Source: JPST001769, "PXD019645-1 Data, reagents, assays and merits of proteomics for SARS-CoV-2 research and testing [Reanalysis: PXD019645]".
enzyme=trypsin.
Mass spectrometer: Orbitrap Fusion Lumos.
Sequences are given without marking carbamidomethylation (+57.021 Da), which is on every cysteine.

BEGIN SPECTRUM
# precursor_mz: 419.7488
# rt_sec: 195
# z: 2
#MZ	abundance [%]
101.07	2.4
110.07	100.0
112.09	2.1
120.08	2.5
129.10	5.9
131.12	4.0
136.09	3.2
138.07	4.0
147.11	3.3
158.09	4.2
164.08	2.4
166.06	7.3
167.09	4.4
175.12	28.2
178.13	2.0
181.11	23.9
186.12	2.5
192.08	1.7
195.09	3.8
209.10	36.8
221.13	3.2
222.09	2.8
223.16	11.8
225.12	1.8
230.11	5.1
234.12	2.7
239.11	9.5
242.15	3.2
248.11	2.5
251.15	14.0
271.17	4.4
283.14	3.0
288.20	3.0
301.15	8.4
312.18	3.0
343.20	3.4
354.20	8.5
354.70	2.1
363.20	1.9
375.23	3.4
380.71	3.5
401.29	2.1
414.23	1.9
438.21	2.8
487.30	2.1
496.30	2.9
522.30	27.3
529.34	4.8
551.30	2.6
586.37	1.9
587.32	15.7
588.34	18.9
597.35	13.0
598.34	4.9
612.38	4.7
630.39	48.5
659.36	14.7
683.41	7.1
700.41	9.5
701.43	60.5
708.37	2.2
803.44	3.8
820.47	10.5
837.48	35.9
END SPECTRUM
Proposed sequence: HATQILR (0.99)
Modifications: none | Formula: C36H63N13O10 | Explained intensity: 56% | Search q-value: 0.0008
Peak annotations:
imm Q 101.07
imm H 110.07
imm R-NH3 112.09
y1-NH3 158.09
y1 175.12
a2 181.11
b2 209.10
int TQ 230.11
int QI 242.15
y2-NH3 271.17
int ATQ-H2O 283.14
y2 288.20
int ATQ 301.15
int TQI 343.20
y3 401.29
int ATQI 414.23
b4 438.21
y4 529.34
b5 551.30
y5-H2O 612.38
y5 630.39
y6-H2O 683.41
y6 701.43